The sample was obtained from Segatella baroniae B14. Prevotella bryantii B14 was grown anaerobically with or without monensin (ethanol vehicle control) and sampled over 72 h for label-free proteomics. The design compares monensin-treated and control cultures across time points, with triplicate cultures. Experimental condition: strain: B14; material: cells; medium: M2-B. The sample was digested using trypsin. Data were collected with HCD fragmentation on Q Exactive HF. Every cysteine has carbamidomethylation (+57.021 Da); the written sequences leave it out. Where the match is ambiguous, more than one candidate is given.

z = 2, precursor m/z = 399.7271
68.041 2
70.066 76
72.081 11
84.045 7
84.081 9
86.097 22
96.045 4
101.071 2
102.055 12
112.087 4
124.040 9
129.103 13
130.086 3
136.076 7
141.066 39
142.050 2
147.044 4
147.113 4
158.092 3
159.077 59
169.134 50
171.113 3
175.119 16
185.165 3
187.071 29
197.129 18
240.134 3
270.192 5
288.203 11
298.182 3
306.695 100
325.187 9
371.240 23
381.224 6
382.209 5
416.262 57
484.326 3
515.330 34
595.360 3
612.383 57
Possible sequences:
#1 GEPVQLR (near certain)
Modified residues: none | Molecular formula: C34H59N11O11 | Explained intensity: 80% | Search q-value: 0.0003 | Protein: Peptidyl-prolyl cis-trans isomerase (PBR_0549, D8DZT4) | Precursor neutral mass: 797.440 Da | Order not shown by the fragments: G1-E2
Assigned peaks: y1 = 175.119, y2 = 288.203, y3 = 416.262, y4 = 515.330, y5 = 612.383, y5++ = 306.695, b2 = 187.071, y1-NH3 = 158.092, y2-H2O = 270.192, y5-NH3 = 595.360, y5-NH3++ = 298.182, a2 = 159.077, int. PV-CO = 169.134, int. PV = 197.129, int. PVQ = 325.187, P immonium = 70.066, V immonium = 72.081, E-H2O immonium = 84.045, L/I immonium = 86.097, Q immonium = 101.071, E immonium = 102.055, R-NH3 immonium = 112.087